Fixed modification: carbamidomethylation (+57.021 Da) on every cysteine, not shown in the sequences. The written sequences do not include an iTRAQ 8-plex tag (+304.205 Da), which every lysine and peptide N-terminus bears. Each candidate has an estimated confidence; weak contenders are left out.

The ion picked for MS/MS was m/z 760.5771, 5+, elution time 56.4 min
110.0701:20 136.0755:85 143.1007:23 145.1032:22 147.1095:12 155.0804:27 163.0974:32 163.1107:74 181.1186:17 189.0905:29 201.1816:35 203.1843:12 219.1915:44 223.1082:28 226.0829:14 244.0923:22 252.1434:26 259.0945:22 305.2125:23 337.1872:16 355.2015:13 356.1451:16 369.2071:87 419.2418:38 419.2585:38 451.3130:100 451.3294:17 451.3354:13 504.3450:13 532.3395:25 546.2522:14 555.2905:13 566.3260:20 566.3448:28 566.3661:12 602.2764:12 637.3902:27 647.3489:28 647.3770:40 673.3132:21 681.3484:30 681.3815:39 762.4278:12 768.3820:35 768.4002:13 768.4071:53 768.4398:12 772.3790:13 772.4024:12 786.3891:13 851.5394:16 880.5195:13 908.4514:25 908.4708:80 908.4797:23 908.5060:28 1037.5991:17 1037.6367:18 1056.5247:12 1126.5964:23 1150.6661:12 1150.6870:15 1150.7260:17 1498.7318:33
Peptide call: NIDNFFAENEMLAFSMHVVPGISYSN[Deamidated]DK
Confidence: probable
PTMs: deamidation on N26; Molecular formula: C156[13C]14H256N40[15N]2O52S2; Mass error: -1.0 ppm; Intensity explained: 32%; Cleavages seen: 10 of 27; Protein match: Catalase (Ahy_A08g037744, A0A445BRP0); Residues: 311-338; Protein's organism: Arachis hypogaea; Measured neutral mass: 3797.849 Da
Fragment assignments: 451.3130 [y1 +K] | 566.3448 [y2 +D] | 681.3815 [y3 +N[Deamidated]] | 768.4071 [y4 +S] | 419.2585 [b1 +N] | 532.3395 [b2 +I] | 647.3770 [b3 +D] | 908.4797 [b5 +NF] | 1126.5964 [b7 +FA] | 1498.7318 [b10 +ENE] | 504.3450 [a2] | 355.2015 [int PGIS] | 110.0701 [H immonium] | 136.0755 [Y immonium] | 305.2125 [cleaved tag]

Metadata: The sample is from Arachis hypogaea. Sample conditions: run type: fraction series; material: shell; extract: high-pH reversed-phase peptide fraction; itraq channels: mixed treatment conditions. The enzyme used for digestion was trypsin. The spectra were recorded on TripleTOF 5600.